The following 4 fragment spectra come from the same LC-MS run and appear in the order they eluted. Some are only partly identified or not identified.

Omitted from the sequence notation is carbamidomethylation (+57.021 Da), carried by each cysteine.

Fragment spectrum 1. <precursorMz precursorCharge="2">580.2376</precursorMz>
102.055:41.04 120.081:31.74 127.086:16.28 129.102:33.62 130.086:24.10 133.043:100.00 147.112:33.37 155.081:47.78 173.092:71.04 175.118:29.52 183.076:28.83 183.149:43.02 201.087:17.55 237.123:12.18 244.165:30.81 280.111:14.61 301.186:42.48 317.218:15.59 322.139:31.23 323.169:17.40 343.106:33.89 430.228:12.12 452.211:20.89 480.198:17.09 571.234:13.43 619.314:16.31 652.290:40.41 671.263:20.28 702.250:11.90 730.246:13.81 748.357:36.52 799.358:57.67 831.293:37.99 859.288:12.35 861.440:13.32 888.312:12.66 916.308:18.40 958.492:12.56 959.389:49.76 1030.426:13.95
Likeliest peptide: EACFAEEGPK plus a sodium ion in place of a proton (+21.982 Da), site not determined
Confidence in the match: 0.90
Also possible: none
Species: Equus caballus
Ion assignments:
- y1, 147.112
- y2, 244.165
- y3, 301.186
- y4, 430.228
- y6, 652.290
- y7, 799.358
- y8, 959.389
- y8++, 480.198
- y9, 1030.426
- b2, 201.087
- b6, 730.246
- b7, 859.288
- b8, 916.308
- y1-H2O, 129.102
- y1-NH3, 130.086
- b2-H2O, 183.076
- b3-H2O, 343.106
- a1, 102.055
- a2, 173.092
- a6, 702.250
- a7, 831.293
- a8, 888.312
- prec-H2O++, 571.234
- int. GP-CO, 127.086
- int. GP, 155.081
- imm. F, 120.081
- imm. C(cam), 133.043

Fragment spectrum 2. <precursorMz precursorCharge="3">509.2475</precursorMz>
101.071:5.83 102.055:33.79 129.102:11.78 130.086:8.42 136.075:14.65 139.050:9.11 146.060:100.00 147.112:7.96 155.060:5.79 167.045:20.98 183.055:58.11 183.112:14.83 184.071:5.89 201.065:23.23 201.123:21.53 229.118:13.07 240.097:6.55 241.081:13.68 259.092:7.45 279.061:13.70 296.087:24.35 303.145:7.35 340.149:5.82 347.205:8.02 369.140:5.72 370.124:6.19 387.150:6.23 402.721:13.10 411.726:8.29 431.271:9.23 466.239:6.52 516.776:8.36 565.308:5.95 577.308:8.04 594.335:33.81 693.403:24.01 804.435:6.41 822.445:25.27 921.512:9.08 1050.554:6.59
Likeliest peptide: W[Dioxidation]QEEVEVYRQK
Confidence in the match: 0.85
Also possible: none
Theoretical neutral mass: 1524.7209 Da; Species: Equus caballus
Ion assignments:
- y1, 147.112
- y3, 431.271
- y4, 594.335
- y5, 693.403
- y5++, 347.205
- y6, 822.445
- y6++, 411.726
- y7, 921.512
- y8, 1050.554
- y1-H2O, 129.102
- y1-NH3, 130.086
- y4-NH3, 577.308
- y6-H2O, 804.435
- y6-H2O++, 402.721
- y8-H2O++, 516.776
- int. QEE-H2O, 369.140
- int. QEE, 387.150
- imm. Q, 101.071
- imm. E, 102.055
- imm. Y, 136.075

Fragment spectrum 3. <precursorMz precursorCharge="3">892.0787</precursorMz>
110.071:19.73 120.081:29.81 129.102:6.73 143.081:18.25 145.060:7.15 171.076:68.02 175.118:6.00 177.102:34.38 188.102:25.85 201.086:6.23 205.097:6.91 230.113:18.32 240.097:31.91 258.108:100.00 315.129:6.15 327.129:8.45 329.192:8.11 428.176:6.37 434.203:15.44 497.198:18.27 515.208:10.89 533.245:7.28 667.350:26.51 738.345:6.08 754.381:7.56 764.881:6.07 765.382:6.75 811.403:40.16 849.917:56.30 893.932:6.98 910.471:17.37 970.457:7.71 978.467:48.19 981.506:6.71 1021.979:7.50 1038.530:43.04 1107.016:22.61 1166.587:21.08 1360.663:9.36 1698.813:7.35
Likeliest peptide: GFP[Oxidation]GSP[Oxidation]GSP[Oxidation]GSP[Oxidation]GPAGHQGAVGSP[Oxidation]GPAGPR
Confidence in the match: 0.65
Also possible: none
Ion assignments:
- y1, 175.118
- y3, 329.192
- y7, 667.350
- y8, 754.381
- y9, 811.403
- y10, 910.471
- y11, 981.506
- y12, 1038.530
- y13, 1166.587
- y15, 1360.663
- y17++, 764.881
- y19, 1698.813
- y19++, 849.917
- y22++, 978.467
- y23++, 1021.979
- y25++, 1107.016
- b2, 205.097
- a2, 177.102
- int. P[Oxidation]G-CO, 143.081
- int. GS, 145.060
- int. P[Oxidation]G, 171.076
- int. SP[Oxidation], 201.086
- int. P[Oxidation]GS-H2O, 240.097
- int. P[Oxidation]GS, 258.108
- int. GSP[Oxidation]G, 315.129
- int. P[Oxidation]GSP[Oxidation]G, 428.176
- int. P[Oxidation]GSP[Oxidation]GS, 515.208
- int. P[Oxidation]GPAGH, 533.245
- imm. H, 110.071
- imm. F, 120.081
- y17++ isotope, 765.382

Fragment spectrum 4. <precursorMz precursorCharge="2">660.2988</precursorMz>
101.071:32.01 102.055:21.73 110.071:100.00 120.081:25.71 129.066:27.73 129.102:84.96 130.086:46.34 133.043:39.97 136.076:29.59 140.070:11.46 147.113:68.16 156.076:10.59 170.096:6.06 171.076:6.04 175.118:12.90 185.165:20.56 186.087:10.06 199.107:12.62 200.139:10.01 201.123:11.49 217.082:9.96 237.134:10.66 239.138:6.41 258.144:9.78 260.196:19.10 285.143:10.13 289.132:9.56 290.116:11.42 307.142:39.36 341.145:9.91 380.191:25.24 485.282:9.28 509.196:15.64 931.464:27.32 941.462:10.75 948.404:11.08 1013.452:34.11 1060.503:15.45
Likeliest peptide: GAGSVDLYLDCK + a sodium ion in place of a proton (+21.982 Da) (site open)
Confidence in the match: 0.90
Also possible: none
Species: Equus caballus
Ion assignments:
- y1, 147.113
- y2, 307.142
- y7, 948.404
- b2, 129.066
- b3, 186.087
- b6, 509.196
- b10, 1013.452
- y1-H2O, 129.102
- y1-NH3, 130.086
- y2-H2O, 289.132
- y2-NH3, 290.116
- a2, 101.071
- imm. C(cam), 133.043
- imm. Y, 136.076

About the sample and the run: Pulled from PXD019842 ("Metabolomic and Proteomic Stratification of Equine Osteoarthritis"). The sample analysed here came from Equus caballus. Experimental condition: material: synovial fluid; extract: ProteoMiner depleted. Proteins were cut into peptides with trypsin. The experiment used Q Exactive as its mass spectrometer.